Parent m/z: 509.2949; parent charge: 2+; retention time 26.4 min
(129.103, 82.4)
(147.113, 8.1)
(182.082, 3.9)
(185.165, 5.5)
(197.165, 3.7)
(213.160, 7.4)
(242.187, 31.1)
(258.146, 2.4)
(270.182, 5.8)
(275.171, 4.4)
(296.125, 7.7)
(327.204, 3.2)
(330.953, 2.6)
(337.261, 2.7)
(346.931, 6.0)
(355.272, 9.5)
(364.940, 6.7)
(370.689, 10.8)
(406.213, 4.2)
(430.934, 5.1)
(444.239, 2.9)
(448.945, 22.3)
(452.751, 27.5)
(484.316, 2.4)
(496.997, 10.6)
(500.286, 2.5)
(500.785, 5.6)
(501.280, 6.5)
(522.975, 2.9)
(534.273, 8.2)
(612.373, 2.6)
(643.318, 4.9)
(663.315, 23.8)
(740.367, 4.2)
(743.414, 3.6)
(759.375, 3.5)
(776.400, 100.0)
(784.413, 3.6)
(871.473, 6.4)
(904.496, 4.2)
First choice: LKIEQMQK, confident
PTMs: none
Elemental formula: C44H80N12O13S
Monoisotopic mass: 1016.5689 Da
Precursor mass error: +6.3 ppm
Share of listed intensity explained: 73%
Bond coverage: 7 of 7
From protein: U6 snRNA (guanine-N(2))-methyltransferase THUMPD2 (THUMPD2, Q9BTF0)
Protein positions: 147-154
Observed mass: 1016.575 Da
Fragment assignments:
* 147.11 = y1
* 275.17 = y2
* 406.21 = y3
* 534.27 = y4
* 663.32 = y5
* 776.40 = y6
* 904.50 = y7
* 452.75 = y7 2+
* 242.19 = b2
* 355.27 = b3
* 484.32 = b4
* 612.37 = b5
* 743.41 = b6
* 871.47 = b7
* 129.10 = y1-H2O
* 258.15 = y2-NH3
* 759.38 = y6-NH3
* 444.24 = y7-NH3 2+
* 337.26 = b3-H2O
* 500.29 = precursor-H2O 2+
* 500.79 = precursor-NH3 2+

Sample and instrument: The sample under study is from Homo sapiens. The sample was digested using trypsin. The experiment used HCD for fragmentation.